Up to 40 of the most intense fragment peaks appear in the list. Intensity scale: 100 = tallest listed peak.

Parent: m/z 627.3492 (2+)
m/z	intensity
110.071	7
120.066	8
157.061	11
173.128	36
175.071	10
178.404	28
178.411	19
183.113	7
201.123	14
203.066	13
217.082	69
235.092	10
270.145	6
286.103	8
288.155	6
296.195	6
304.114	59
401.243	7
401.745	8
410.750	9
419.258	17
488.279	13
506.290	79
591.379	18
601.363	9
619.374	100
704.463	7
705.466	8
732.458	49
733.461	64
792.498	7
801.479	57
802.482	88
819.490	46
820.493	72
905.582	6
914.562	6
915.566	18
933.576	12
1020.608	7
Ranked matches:
- [TMTpro]-NSLLSLSDT - 99%
Mods: a TMTpro tag on the N-terminus
Theoretical neutral mass: 1252.6835 Da
Precursor error: +0.2 ppm
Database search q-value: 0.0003
Neutral mass: 1252.684 Da
Residues the ladder does not order: L6-S7
Assigned peaks: y1 120.066, y2 235.092, b1 419.258, b2 506.290, b3 619.374, b4 732.458, b5 819.490, y2-H2O 217.082, y3-H2O 304.114, b2-H2O 488.279, b3-H2O 601.363, b5-H2O 801.479, b6-H2O 914.562, a3 591.379, a4 704.463, int(SL-CO) 173.128, int(SD-CO) 175.071, int(SL-H2O) 183.113, int(SL) 201.123, int(SD) 203.066, int(SLS-H2O) 270.145, int(SLS) 288.155, int(SLLS) 401.243

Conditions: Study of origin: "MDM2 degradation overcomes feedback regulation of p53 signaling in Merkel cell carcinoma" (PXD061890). The sample analysed here came from Homo sapiens. The enzyme used for digestion was trypsin. Acquisition: HCD on Orbitrap Fusion Lumos.